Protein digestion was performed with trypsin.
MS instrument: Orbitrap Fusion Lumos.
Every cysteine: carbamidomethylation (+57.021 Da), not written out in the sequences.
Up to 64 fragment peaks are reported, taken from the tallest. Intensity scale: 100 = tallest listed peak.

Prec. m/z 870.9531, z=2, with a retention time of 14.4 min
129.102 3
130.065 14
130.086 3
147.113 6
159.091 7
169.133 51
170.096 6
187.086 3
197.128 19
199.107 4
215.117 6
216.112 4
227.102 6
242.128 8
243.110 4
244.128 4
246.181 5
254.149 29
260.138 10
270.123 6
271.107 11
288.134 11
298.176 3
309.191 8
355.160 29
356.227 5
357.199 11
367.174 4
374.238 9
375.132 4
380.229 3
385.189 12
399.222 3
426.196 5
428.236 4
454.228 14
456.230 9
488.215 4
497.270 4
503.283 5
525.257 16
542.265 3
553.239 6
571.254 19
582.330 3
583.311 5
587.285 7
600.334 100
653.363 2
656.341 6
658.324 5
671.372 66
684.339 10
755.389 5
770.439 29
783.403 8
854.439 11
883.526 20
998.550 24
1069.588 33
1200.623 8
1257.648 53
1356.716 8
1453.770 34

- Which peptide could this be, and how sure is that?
  WTPVGMADLVAPEQVK
Probability: 0.99

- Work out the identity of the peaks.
  y(1)-H2O	129.102
y(1)-NH3	130.086
y(1)	147.113
imm. W	159.091
internal-PV-CO	169.133
internal-PV	197.128
internal-TP	199.107
internal-PE	227.102
y(2)	246.181
internal-PVG	254.149
a(2)	260.138
b(2)-H2O	270.123
b(2)	288.134
internal-TPV	298.176
internal-PEQ	355.160
y(3)-H2O	356.227
b(3)-H2O	367.174
y(3)	374.238
internal-GMAD	375.132
b(3)	385.189
internal-ADLV	399.222
internal-APEQ	426.196
internal-PEQV	454.228
internal-PVGMA	456.230
y(4)	503.283
internal-PVGMAD	571.254
y(5)-H2O	582.330
y(5)-NH3	583.311
y(5)	600.334
y(6)-H2O	653.363
y(6)	671.372
y(7)	770.439
y(8)	883.526
y(9)	998.550
y(10)	1069.588
y(11)	1200.623
y(12)	1257.648
y(13)	1356.716
y(14)	1453.770

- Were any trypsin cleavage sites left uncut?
  Zero.